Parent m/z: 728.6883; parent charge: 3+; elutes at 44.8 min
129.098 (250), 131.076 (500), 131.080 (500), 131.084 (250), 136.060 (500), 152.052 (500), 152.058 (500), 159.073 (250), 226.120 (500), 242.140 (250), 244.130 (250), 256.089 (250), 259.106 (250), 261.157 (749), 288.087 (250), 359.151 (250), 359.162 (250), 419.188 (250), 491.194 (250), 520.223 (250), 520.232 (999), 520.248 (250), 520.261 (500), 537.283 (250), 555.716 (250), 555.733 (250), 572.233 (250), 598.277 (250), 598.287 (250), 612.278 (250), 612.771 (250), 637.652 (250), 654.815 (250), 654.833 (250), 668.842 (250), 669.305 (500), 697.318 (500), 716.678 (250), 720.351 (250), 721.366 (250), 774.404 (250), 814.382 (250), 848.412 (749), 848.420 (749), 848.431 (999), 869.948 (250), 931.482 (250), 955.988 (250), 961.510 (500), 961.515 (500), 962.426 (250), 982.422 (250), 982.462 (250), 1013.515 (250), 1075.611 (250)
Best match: SADGDEGGRHQLIGATVGSDNK, very likely
Molecular formula: C87H142N30O36 | Precursor error: +10.4 ppm | Intensity explained: 33% | Bond coverage: 9 of 21 | Protein: Oxygen-evolving enhancer protein 2, chloroplastic (PSBP, P11471) | Position in protein: 193-214 | Neutral mass: 2183.043 Da | Residues the ladder does not order: S1-D3, G4-D5, E6-Q11, T16-V17, G18-D20, N21-K22
Identified fragments:
131.080	y2^2
244.130	y2-17
256.089	b3-18
261.157	y2
359.151	y3-17
520.232	y5
555.733	b11^2
612.278	b12^2
637.652	y19^3
697.318	b14^2
720.351	y7
848.412	y9
869.948	y17^2
955.988	y19^2
961.510	y10
962.426	b20^2

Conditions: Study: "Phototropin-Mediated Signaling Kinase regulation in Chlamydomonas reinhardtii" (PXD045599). Organism(s): Chlamydomonas reinhardtii. The enzyme used for digestion was trypsin. Measurements were performed with TripleTOF 5600 as the instrument.